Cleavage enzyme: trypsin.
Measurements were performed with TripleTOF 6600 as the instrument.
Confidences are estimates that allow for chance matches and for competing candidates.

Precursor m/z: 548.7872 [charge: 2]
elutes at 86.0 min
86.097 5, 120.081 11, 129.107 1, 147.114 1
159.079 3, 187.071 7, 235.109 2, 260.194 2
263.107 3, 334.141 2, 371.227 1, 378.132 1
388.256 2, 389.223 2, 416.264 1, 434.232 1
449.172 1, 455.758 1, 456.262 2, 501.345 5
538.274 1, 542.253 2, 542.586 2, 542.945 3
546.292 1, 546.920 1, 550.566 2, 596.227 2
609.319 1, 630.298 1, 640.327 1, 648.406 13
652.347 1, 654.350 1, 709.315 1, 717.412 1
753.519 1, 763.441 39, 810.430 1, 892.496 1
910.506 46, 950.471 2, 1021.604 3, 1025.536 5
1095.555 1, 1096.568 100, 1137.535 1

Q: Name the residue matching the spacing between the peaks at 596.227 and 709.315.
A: The difference is 113.088, which corresponds to leucine or isoleucine (L/I), residue mass 113.084.

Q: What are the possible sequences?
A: {"ADFDFLQLK": "very strong, 99%"}

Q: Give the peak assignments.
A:
Imm-L/I	86.097
Imm-F	120.081
y1	147.114
a2	159.079
b2	187.071
y2	260.194
b3	334.141
y3-NH3	371.227
int(DFD)	378.132
y3	388.256
b4	449.172
y7^2	455.758
y4	501.345
b5	596.227
y5	648.406
b6	709.315
y6	763.441
y7-H2O	892.496
y7	910.506
b8	950.471
y8	1025.536
parent	1096.568

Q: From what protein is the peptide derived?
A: Alpha,alpha-phosphotrehalase (VC34_26685, A0A0F4T076), residues 284 to 292; the same sequence is also encoded elsewhere (other genes: 8).

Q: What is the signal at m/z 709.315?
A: That's b6 at m/z 709.315, in other words the first 6 residues (ADFDFL), charge 1+.